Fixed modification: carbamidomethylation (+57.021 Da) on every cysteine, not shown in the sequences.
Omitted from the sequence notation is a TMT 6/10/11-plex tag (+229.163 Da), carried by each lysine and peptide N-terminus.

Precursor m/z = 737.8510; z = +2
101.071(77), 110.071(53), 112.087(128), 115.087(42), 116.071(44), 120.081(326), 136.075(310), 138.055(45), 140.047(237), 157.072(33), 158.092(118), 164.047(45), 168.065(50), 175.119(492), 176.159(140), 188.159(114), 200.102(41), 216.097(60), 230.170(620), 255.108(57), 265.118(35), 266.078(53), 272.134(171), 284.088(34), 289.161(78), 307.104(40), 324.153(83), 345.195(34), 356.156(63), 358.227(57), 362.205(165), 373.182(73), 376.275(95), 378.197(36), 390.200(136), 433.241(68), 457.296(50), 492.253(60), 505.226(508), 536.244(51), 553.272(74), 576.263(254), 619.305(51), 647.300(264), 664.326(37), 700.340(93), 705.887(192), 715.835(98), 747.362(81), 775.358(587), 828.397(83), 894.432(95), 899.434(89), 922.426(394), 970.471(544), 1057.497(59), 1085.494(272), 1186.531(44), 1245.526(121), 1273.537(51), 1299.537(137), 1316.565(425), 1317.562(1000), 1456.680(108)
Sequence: CDAAQFYTNR (0.99)
Mods: only the fixed ones
Formula: C60[13C]4H96N17[15N]O20S
Calculated mass: 1473.6874 Da
Error: +0.1 ppm
Explained intensity: 63%
Backbone bonds with an ion: 9 of 9
Organism: Nematostella vectensis
Observed mass: 1473.687 Da
Residues the ladder does not order: none
Matched peaks:
175.119,y1
289.161,y2
553.272,y4
700.340,y5
828.397,y6
899.434,y7
970.471,y8
390.200,b1
505.226,b2
576.263,b3
647.300,b4
775.358,b5
922.426,b6
1085.494,b7
1186.531,b8
158.092,y1-NH3
272.134,y2-NH3
373.182,y3-NH3
536.244,y4-NH3
362.205,a1
619.305,a4
747.362,a5
894.432,a6
1057.497,a7
200.102,int. AQ
216.097,int. TN
265.118,int. YT
101.071,Q immonium
112.087,R-NH3 immonium
120.081,F immonium
136.075,Y immonium
230.170,cleaved tag

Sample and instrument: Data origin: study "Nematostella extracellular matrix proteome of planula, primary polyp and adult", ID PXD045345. Sample origin: Nematostella vectensis. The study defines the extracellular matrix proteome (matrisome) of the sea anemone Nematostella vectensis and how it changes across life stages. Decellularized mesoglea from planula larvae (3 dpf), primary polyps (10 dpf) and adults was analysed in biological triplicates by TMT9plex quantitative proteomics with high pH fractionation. Conditions of this sample: material: decellularized mesoglea (extracellular matrix). Proteolysis was carried out with trypsin. Recorded on Q Exactive.